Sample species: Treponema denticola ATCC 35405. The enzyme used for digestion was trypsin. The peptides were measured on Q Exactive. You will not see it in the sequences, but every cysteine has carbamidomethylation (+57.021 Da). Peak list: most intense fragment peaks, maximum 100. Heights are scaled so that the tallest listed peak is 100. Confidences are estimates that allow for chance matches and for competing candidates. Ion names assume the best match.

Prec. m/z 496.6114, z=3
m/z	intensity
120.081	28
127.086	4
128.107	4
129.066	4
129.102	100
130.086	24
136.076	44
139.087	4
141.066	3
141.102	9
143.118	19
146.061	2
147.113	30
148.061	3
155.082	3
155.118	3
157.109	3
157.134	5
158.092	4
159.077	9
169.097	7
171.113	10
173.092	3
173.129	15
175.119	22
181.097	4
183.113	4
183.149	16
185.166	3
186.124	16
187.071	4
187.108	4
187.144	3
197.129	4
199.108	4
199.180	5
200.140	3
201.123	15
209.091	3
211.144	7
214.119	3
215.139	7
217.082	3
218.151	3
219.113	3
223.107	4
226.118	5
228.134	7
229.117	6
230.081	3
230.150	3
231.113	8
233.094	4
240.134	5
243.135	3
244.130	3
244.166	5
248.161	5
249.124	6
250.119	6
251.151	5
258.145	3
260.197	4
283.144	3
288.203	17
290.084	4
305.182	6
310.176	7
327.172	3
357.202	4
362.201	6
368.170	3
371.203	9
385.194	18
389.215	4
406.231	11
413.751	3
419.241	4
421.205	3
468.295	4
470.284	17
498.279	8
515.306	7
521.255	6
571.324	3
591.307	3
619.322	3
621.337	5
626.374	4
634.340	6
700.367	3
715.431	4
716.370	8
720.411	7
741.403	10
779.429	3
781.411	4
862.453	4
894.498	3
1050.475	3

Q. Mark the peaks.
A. y(1) (147.113), y(2) (248.161), y(3) (305.182), y(4) (406.231), y(5) (521.255), y(6) (634.340), y(8) (862.453), b(3) (385.194), b(4) (498.279), b(5) (626.374), b(6) (741.403), b(6)^2 (371.203), y(1)-18 (129.102), y(1)-17 (130.086), y(2)-18 (230.150), b(3)-17 (368.170), b(6)-18^2 (362.201), a(3) (357.202), a(4) (470.284)

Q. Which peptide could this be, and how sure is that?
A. RNNLKDIIDTGTK (confident)

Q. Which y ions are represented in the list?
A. y1, y2, y3, y4, y5, y6 and y8.

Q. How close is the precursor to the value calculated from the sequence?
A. The calculated m/z equals 496.6107; accordingly, the error equals +1.4 ppm.

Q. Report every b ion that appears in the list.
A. b3, b4, b5 and b6.